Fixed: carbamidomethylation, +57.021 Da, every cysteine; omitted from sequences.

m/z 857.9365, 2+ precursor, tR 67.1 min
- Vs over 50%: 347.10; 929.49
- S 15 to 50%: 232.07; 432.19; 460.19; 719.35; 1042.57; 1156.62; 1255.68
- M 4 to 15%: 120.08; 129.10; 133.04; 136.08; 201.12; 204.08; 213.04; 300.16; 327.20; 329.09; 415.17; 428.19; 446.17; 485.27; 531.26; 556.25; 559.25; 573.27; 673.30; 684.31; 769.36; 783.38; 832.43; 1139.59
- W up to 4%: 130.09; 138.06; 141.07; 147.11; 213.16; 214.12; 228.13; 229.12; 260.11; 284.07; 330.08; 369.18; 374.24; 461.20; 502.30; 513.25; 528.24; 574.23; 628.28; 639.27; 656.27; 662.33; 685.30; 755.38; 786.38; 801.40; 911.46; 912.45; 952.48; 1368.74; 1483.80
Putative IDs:
* CADIVNLPLGCQQVK (99%)
PTMs: only the fixed ones
Formula: C72H123N21O23S2
Explained intensity: 86%
Backbone bonds with an ion: 12 of 14
Protein match: Uncharacterized protein (DPMN_176532, A0A9D4E9N2)
Location: 1263-1277
Residues the ladder does not order: C1-A2, Q13-V14
Assignments: 147.11 -> y1, 374.24 -> y3, 502.30 -> y4, 662.33 -> y5, 719.35 -> y6, 832.43 -> y7, 929.49 -> y8, 1042.57 -> y9, 1156.62 -> y10, 1255.68 -> y11, 1483.80 -> y13, 232.07 -> b2, 347.10 -> b3, 460.19 -> b4, 559.25 -> b5, 673.30 -> b6, 786.38 -> b7, 129.10 -> y1-18, 130.09 -> y1-17, 485.27 -> y4-17, 912.45 -> y8-17, 1139.59 -> y10-17, 329.09 -> b3-18, 656.27 -> b6-17, 769.36 -> b7-17, 133.04 -> a1, 204.08 -> a2, 432.19 -> a4, 531.26 -> a5, 201.12 -> internal DI-28, 213.16 -> internal IV, 214.12 -> internal VN, 228.13 -> internal NL, 229.12 -> internal DI, 300.16 -> internal ADI, 327.20 -> internal IVN, 428.19 -> internal PLGC, 556.25 -> internal PLGCQ, 684.31 -> internal PLGCQQ

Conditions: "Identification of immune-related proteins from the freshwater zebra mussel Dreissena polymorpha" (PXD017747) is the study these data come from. Taxon: Dreissena polymorpha. Proteins were proteolysed with trypsin. Instrument: Q Exactive HF.